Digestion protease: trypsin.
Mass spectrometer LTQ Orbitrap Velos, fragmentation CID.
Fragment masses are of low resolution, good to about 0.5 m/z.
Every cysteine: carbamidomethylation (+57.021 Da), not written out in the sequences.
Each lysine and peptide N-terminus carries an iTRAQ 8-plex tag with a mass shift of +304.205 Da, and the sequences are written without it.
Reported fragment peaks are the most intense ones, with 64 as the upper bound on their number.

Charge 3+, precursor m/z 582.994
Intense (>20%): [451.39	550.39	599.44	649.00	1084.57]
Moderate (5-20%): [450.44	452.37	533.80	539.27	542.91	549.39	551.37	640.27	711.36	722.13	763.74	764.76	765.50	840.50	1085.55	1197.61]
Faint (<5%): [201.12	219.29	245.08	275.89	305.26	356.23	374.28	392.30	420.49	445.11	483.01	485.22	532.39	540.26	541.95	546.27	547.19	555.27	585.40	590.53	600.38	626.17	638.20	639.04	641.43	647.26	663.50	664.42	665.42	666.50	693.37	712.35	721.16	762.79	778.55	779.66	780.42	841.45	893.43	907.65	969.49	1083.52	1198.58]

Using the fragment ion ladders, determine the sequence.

The precursor, m/z 582.994 with charge state 3+, has neutral mass 1745.960 Da.

y ions in order from the C-terminus, measured from water plus a proton (19.018):
y1 451.39: +432.37 = K(+304.21)
y2 550.39: +99.00 = V
y3 663.50: +113.11 = L/I
y4 778.55: +115.05 = D
y5 907.65: +129.10 = E
Last y -> MH+ (whole peptide): 839.32 = a gap (residues unknown)

The b-ion series, read from the N-terminus, with a start of 1.007 (one proton):
b1 392.30: +391.29 = S with the terminal +304.21
b2 539.27: +146.97 = F
b4 711.36: +172.09 = tentatively A + T, or D + G, order unknown
b5 840.50: +129.14 = E
b6 969.49: +128.99 = E
b7 1084.57: +115.08 = D
b8 1197.61: +113.04 = L/I
Subtract the last b ion from the whole peptide (MH+, less water): 531.35 = tentatively K(+304.21) + V, order unknown

Putting the steps together: SF[172.09 Da]EEDLVK. This is not a full sequence. Any L could be I.

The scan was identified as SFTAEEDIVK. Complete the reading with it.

172.09 Da is TA, whose residues add up to 172.085.
The whole peptide comes to 1745.966 Da, against 1745.960 measured.

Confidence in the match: 99%
Explained peaks: y1 451.39 | y2 550.39 | y2^2 275.89 | y3 663.50 | y4 778.55 | y5 907.65 | b1 392.30 | b2 539.27 | b4 711.36 | b5 840.50 | b6 969.49 | b6^2 485.22 | b7 1084.57 | b7^2 542.91 | b8 1197.61 | b8^2 599.44 | b9^2 649.00 | b7-18^2 533.80 | y1 13C 452.37 | b2 13C 540.26 | y2 13C 551.37 | y3 13C 664.42 | b4 13C 712.35 | y4 13C 779.66 | b5 13C 841.45 | b7 13C 1085.55 | b8 13C 1198.58